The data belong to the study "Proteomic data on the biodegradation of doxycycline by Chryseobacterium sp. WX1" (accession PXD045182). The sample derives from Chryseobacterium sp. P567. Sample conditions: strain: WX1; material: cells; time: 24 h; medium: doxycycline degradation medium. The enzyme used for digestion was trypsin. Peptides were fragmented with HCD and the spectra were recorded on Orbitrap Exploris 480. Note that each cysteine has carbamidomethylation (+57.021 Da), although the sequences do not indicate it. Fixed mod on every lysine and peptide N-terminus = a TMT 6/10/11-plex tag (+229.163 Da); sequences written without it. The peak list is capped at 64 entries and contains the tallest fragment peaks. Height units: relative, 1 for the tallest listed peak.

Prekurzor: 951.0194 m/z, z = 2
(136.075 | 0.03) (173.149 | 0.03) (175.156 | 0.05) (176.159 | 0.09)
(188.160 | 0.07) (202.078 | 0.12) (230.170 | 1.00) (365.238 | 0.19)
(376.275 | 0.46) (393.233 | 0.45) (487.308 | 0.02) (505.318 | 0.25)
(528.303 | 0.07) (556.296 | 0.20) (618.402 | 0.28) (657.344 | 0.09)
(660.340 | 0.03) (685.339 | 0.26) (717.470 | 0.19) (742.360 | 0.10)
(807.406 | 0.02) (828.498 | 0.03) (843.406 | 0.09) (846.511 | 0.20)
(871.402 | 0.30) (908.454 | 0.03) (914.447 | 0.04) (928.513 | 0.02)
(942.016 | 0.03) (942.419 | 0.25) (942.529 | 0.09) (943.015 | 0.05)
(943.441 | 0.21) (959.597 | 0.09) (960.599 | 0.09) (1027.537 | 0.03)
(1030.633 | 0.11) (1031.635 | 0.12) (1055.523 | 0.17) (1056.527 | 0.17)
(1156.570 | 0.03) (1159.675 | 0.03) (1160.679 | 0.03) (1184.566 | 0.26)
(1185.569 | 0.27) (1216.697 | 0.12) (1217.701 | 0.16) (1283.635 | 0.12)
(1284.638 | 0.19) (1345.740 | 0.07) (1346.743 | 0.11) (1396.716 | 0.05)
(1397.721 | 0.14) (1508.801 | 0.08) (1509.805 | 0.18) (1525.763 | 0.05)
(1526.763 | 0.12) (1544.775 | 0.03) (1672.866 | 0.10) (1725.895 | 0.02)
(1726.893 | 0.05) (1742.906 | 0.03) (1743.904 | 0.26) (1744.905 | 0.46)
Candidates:
1. YYEGEAIEVLEK (prob. 0.99)
Molecular formula: C82[13C]8H139N15[15N]2O27
Theoretical neutral mass: 1900.0235 Da
Precursor error: +0.4 ppm
Bond coverage: 11 of 11
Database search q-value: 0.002
Order taken from the database: none
Peaks accounted for: Y immonium (136.075), cleaved tag (230.170), a1 (365.238), y1 (376.275), b1 (393.233), y2-H2O (487.308), y2 (505.318), a2 (528.303), b2 (556.296), y3 (618.402), a3 (657.344), b3 (685.339), y4 (717.470), b4 (742.360), y5-H2O (828.498), a5 (843.406), y5 (846.511), b5 (871.402), prec-H2O 2+ (942.016), y6 (959.597), y6 13C (960.599), y7 (1030.633), y7 13C (1031.635), b7 (1055.523), b7 13C (1056.527), a8 (1156.570), y8 (1159.675), y8 13C (1160.679), b8 (1184.566), b8 13C (1185.569), y9 (1216.697), y9 13C (1217.701), b9 (1283.635), y10 (1345.740), b10 (1396.716), y11 (1508.801), b11 (1525.763)